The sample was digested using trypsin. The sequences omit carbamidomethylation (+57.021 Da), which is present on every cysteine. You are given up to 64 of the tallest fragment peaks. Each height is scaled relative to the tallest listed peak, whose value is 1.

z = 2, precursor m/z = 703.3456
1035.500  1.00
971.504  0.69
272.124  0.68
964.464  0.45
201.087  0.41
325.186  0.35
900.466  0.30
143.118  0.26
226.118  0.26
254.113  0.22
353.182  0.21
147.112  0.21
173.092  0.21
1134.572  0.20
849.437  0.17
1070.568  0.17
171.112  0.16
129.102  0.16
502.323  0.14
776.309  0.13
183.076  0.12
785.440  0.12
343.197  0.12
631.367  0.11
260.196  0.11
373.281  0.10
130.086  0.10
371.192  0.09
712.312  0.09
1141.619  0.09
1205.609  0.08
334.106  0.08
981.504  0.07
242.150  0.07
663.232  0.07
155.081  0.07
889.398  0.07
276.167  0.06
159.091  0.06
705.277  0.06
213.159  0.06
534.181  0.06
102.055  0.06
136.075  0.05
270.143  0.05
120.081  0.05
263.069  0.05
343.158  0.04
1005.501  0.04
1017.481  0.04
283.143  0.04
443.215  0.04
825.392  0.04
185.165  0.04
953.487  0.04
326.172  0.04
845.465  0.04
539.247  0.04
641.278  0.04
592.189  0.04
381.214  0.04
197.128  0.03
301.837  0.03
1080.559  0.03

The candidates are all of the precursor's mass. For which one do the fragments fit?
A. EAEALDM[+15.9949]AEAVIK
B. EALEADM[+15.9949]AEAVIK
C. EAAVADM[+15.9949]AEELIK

Chosen: C (EAAVADM[+15.9949]AEELIK). Ion types: b and y; matched: 5 for A, 6 for B and 13 for C.

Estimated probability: 99%
Ion assignments: 147.112 y1, 260.196 y2, 373.281 y3, 502.323 y4, 631.367 y5, 849.437 y7, 964.464 y8, 1035.500 y9, 1134.572 y10, 1205.609 y11, 201.087 b2, 272.124 b3, 371.192 b4, 129.102 y1-H2O, 130.086 y1-NH3, 785.440 y7-CH4SO, 900.466 y8-CH4SO, 971.504 y9-CH4SO, 1017.481 y9-H2O, 1070.568 y10-CH4SO, 183.076 b2-H2O, 254.113 b3-H2O, 353.182 b4-H2O, 539.247 b6-H2O, 102.055 a1, 173.092 a2, 343.197 a4, 143.118 internal AV-CO, 171.112 internal AV, 242.150 internal AAV, 263.069 internal DM[+15.9949], 334.106 internal ADM[+15.9949], 443.215 internal AEEL